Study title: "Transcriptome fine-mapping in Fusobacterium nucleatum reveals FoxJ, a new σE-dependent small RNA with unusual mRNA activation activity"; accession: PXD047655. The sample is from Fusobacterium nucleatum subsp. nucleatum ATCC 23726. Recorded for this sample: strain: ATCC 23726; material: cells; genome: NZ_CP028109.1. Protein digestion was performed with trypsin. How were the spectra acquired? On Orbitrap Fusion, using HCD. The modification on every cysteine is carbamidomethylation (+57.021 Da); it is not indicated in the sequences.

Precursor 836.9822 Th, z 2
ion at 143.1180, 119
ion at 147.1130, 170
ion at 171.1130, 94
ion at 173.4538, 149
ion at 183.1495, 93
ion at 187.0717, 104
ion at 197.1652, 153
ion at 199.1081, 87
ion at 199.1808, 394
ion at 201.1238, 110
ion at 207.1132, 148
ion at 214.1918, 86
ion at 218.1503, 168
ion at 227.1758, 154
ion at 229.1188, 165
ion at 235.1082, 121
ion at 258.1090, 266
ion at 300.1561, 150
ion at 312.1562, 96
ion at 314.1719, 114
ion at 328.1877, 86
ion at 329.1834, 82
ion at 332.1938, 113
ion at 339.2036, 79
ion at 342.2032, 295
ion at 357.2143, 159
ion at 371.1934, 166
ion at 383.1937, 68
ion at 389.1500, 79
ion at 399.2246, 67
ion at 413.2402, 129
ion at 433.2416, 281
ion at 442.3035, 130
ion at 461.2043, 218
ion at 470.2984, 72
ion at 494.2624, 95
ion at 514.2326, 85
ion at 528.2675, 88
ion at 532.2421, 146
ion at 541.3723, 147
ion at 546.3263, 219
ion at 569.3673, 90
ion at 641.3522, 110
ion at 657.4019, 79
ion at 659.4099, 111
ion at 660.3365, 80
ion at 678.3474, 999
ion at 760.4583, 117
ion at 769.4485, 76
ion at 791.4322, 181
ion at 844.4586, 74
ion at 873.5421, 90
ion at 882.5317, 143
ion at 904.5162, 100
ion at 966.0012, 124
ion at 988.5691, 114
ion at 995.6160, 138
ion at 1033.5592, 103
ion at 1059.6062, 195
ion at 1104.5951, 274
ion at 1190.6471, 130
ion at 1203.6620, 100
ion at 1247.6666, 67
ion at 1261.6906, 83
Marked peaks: 147.1130 y1+ +K | 218.1503 y2+ +A | 494.2624 y4+ +FE | 678.3474 y6+ +PS | 791.4322 y7+ +L | 904.5162 y8+ +L | 1033.5592 y9+ +E | 1104.5951 y10+ +A | 1203.6620 y11+ +V | 357.2143 b3+ +KID | 470.2984 b4+ +L | 569.3673 b5+ +V | 769.4485 b7+ +AE | 882.5317 b8+ +L | 995.6160 b9+ +L | 201.1238 y2-NH3+ | 329.1834 y3-H2O+ | 660.3365 y6-H2O+ | 339.2036 b3-H2O+ | 214.1918 a2+ | 442.3035 a4+ | 541.3723 a5+ | 300.1561 int VAE | 314.1719 int AEL | 328.1877 int DLV | 342.2032 int IDL | 399.2246 int DLVA | 413.2402 int LVAE | 461.2043 int PSFE | 532.2421 int PSFEA
Peptide candidates: {"KIDLVAELLPSFEAK": 0.99}
Mods: none
Formula: C78H129N17O23
Monoisotopic mass: 1671.9447 Da
Precursor error: +3.1 ppm
Share of listed intensity explained: 51%
Cleavages seen: 10 of 14
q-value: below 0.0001
Source protein: Putative cysteine--tRNA ligase (HMPREF0397_0698, D5RBW3)
Taxon: Fusobacterium nucleatum
Precursor neutral mass: 1671.950 Da
Residues whose order the peaks leave open: K1-D3, P10-S11, F12-E13